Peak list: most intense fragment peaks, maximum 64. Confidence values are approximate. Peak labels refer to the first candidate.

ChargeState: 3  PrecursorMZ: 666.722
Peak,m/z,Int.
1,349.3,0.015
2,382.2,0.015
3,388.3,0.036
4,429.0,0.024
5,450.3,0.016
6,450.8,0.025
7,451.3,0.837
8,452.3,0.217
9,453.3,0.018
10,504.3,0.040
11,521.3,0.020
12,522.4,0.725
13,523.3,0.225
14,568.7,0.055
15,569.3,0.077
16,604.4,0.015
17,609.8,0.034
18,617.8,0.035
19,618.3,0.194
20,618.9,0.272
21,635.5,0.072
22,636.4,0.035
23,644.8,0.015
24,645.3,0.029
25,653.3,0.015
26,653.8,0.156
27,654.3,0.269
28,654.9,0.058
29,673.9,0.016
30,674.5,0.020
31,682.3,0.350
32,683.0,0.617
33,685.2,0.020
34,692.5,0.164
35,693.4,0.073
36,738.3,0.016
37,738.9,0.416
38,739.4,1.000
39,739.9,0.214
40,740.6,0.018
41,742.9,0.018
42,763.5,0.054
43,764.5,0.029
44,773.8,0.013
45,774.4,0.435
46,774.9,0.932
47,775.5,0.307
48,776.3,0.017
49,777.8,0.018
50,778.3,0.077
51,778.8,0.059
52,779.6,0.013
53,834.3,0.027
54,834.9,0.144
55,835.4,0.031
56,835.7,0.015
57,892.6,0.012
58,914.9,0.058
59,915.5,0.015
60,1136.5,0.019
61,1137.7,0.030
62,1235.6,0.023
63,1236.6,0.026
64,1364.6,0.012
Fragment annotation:
451.3,y1
522.4,y2
523.3,y2 M+1
618.3,b8++
635.5,y3
636.4,y3 M+1
654.3,b9++
674.5,y4-H2O
682.3,b10++
692.5,y4
693.4,y4 M+1
739.4,b11++
763.5,y5
764.5,y5 M+1
774.9,b12++
1235.6,b8
Putative IDs:
1. (+304.21)-FLNVNDEVAGLAK(+304.21) - 99%
Mods: a TMTpro tag on the N-terminus and a TMTpro tag on K13
Backbone bonds with an ion: 5 of 12
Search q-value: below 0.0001

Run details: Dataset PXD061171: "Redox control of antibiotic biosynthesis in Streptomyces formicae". Species: Streptomyces formicae. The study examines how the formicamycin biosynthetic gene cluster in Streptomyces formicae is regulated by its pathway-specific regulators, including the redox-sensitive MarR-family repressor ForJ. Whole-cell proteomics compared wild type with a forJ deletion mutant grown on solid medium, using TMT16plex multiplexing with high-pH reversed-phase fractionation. Conditions of this sample: material: whole-cell biomass; medium: SFM agar; time: 5 days growth. Protein digestion was performed with trypsin. The fragmentation method was CID, and the measurements were made on Orbitrap Eclipse. Fragment tolerance: 0.5 m/z.